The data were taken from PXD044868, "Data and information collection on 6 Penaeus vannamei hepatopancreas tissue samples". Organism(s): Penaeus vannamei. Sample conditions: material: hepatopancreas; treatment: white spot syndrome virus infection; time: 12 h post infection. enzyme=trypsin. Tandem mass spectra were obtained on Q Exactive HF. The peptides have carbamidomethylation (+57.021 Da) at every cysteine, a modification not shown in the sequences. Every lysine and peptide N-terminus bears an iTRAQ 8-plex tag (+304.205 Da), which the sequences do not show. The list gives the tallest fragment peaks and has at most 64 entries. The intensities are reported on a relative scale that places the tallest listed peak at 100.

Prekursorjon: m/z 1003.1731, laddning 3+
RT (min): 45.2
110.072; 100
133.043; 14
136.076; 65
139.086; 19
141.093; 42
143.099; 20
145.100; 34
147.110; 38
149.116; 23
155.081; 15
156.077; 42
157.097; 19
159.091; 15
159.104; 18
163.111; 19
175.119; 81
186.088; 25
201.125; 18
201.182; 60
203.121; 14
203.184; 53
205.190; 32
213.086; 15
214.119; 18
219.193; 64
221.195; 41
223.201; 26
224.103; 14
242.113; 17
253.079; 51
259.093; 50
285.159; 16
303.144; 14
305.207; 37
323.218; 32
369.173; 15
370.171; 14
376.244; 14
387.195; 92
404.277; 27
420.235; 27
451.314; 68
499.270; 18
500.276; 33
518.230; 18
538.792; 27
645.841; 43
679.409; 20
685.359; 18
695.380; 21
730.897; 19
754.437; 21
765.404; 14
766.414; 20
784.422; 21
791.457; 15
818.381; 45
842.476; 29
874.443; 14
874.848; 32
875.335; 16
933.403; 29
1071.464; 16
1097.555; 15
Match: FVQYPHVDVASEAYEDVSSEK, 99%
Modified residues: only the fixed ones; Precursor error: -3.2 ppm; Explained intensity: 24%; Bonds covered: 10 of 20; Taxon: Penaeus vannamei; Stretches of unproven order: F1-Q3, P5-H6, V7-D8, S11-A13, E15-V17, S18-E20
Peaks accounted for: y1 +K (451.314), y4 +SSE (754.437), y7 +EDV (1097.555), b3 +FVQ (679.409), b4 +Y (842.476), b6^2 +PH (538.792), b8^2 +VD (645.841), b9^2 +V (695.380), b10^2 +A (730.897), b13^2 +SEA (874.443), b11-H2O^2 (765.404), imm. H (110.072), imm. Y (136.076)